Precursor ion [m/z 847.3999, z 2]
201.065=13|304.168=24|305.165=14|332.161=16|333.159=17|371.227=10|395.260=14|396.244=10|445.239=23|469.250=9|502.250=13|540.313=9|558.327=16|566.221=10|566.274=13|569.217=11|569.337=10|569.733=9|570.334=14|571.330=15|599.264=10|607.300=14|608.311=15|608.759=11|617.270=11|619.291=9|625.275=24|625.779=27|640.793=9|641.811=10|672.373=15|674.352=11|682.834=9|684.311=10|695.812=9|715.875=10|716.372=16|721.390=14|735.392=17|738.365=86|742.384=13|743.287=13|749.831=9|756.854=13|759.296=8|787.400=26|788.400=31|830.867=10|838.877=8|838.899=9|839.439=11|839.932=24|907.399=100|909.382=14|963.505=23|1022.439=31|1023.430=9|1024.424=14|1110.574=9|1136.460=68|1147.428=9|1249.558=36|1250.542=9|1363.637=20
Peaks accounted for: {"304.168": "a2", "332.161": "b2", "445.239": "b3", "540.313": "b4-H2O", "558.327": "b4", "566.274": "y6", "625.275": "y12^2", "625.779": "y12^2 13C", "672.373": "b5", "738.365": "y14^2", "787.400": "b6", "838.877": "p-NH3^2", "907.399": "y9", "1022.439": "y10", "1136.460": "y11", "1249.558": "y12"}
Match: W[Dioxidation]LLLNDPEDTSSGSK 90%
PTMs: dioxidation on W1 | Elemental formula: C72H112N18O29 | Calculated mass: 1692.7843 Da | Precursor error: +0.6 ppm | Intensity explained: 46% | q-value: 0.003 | Taxon: Homo sapiens

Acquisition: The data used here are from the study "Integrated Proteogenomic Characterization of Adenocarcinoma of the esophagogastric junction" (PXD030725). The origin of the sample is Homo sapiens. Conditions of this sample: material: esophagogastric junction tissue. Digest: trypsin. Instrument used: autoflex.